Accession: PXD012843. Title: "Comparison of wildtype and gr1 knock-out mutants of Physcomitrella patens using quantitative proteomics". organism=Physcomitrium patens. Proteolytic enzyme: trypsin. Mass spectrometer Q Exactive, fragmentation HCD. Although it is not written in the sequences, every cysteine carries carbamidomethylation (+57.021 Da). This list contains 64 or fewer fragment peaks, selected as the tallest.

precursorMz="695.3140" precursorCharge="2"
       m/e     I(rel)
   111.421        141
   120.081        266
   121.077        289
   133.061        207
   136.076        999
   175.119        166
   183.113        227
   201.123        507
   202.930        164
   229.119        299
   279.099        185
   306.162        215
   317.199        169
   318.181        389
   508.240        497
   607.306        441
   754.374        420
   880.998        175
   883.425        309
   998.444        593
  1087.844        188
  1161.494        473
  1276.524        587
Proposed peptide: IDYDEFVAMMR
Estimated confidence: near certain
Calculated monoisotopic mass: 1388.6105 Da; Intensity explained: 80%; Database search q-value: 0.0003; Neutral mass: 1388.613 Da; Residues whose order the peaks leave open: A8-M9
Peak labels: 120.08 = imm F; 136.08 = imm Y; 175.12 = y1; 201.12 = a2; 229.12 = b2; 279.10 = internal-DY; 306.16 = y2; 318.18 = internal-FVA; 508.24 = y4; 607.31 = y5; 754.37 = y6; 883.43 = y7; 998.44 = y8; 1161.49 = y9; 1276.52 = y10